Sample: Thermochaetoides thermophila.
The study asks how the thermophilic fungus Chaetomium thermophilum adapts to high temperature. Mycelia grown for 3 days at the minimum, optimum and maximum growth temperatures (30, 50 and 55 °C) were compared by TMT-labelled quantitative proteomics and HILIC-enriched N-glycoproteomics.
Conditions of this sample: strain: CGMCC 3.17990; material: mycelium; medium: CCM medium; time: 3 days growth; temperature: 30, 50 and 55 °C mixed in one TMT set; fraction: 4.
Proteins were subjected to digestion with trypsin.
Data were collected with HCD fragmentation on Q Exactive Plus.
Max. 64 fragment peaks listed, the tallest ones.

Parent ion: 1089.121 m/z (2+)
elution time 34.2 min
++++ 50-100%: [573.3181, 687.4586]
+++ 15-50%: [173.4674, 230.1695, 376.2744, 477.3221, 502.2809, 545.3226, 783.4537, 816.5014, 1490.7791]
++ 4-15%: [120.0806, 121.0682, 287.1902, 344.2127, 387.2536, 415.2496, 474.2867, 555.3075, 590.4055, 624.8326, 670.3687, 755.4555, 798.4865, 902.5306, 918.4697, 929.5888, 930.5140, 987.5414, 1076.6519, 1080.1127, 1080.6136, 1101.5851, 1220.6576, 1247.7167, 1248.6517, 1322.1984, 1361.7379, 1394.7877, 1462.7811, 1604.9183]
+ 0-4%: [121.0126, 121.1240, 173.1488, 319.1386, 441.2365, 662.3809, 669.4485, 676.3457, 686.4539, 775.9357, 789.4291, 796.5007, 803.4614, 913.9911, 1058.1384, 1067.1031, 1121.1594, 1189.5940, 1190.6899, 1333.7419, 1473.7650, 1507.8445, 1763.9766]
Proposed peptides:
1) (tmt)-GGASAPLFGNFLEPLTK(tmt), probability 99%
Modified residues: a TMT 6/10/11-plex tag on the N-terminus and a TMT 6/10/11-plex tag on K17; Calculated mass: 2176.2298 Da; Explained intensity: 87%; Backbone bonds with an ion: 16 of 16; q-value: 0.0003; Organism: Chaetomium thermophilum; Observed mass: 2176.227 Da
Labelled peaks:
| m/z | ion |
|---|---|
| 120.0806 | imm(F) |
| 230.1695 | whole tag |
| 287.1902 | b1 |
| 319.1386 | int. FGN |
| 344.2127 | b2 |
| 376.2744 | y1 |
| 387.2536 | a3 |
| 415.2496 | b3 |
| 441.2365 | int. EPLT |
| 474.2867 | a4 |
| 477.3221 | y2 |
| 502.2809 | b4 |
| 545.3226 | a5 |
| 555.3075 | b5-18 |
| 573.3181 | b5 |
| 590.4055 | y3 |
| 669.4485 | y4-18 |
| 670.3687 | b6 |
| 676.3457 | int. PLFGNF |
| 687.4586 | y4 |
| 755.4555 | a7 |
| 783.4537 | b7 |
| 798.4865 | y5-18 |
| 816.5014 | y5 |
| 902.5306 | a8 |
| 929.5888 | y6 |
| 930.5140 | b8 |
| 987.5414 | b9 |
| 1076.6519 | y7 |
| 1080.1127 | precursor-18^2 |
| 1080.6136 | precursor-17^2 |
| 1101.5851 | b10 |
| 1190.6899 | y8 |
| 1220.6576 | a11 |
| 1247.7167 | y9 |
| 1248.6517 | b11 |
| 1333.7419 | a12 |
| 1361.7379 | b12 |
| 1394.7877 | y10 |
| 1462.7811 | a13 |
| 1473.7650 | b13-17 |
| 1490.7791 | b13 |
| 1604.9183 | y12 |